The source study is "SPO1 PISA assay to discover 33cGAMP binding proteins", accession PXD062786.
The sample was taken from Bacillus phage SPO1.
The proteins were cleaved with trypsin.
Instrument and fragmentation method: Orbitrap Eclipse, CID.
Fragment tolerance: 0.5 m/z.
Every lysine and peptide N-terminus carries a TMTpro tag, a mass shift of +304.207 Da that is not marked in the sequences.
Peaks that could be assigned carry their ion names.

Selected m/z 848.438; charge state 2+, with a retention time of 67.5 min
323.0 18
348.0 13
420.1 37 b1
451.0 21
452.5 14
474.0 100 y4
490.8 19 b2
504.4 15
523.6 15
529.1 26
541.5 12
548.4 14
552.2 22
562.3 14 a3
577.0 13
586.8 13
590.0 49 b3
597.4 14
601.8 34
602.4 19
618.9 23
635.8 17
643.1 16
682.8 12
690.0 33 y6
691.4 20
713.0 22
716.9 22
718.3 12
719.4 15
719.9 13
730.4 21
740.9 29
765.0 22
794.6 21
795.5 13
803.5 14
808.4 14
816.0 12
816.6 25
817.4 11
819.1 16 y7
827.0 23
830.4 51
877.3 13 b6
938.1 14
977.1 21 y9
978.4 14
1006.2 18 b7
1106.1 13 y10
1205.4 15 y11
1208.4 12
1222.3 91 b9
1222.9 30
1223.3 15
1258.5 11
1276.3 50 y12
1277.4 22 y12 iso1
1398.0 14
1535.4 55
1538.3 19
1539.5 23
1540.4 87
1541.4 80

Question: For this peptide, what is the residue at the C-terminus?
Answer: Arginine, R.

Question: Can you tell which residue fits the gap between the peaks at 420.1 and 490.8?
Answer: Taking the difference yields 70.7, in agreement with alanine (A), residue mass 71.0.

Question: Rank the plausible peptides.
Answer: DAVEGTETDVSIR (0.99)

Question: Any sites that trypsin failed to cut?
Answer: No site was missed.

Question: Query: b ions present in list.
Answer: b1, b2, b3, b6, b7 and b9.

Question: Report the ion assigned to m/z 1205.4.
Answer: The ion y11 accounts for m/z 1205.4: the last 11 residues (VEGTETDVSIR), charge 1+.

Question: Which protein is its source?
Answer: Putative gene 49 protein (49, O48403), residues 72 to 84.